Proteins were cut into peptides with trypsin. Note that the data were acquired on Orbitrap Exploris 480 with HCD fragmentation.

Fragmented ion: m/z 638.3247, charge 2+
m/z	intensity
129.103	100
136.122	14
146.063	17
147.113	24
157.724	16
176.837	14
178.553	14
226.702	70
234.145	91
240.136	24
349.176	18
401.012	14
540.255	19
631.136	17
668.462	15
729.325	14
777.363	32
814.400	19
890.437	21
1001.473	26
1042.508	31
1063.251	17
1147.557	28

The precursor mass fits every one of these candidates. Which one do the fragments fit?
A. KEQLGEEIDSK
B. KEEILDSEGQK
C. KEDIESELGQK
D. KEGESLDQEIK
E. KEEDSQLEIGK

Candidate A: KEQLGEEIDSK.

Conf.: confident, 99%
Fragment annotation: y(1)-H2O at 129.10, y(1) at 147.11, y(2) at 234.15, b(2)-H2O at 240.14, y(3) at 349.18, y(7) at 777.36, b(7) at 814.40, y(8) at 890.44, y(9)-NH3 at 1001.47, b(9) at 1042.51, y(10) at 1147.56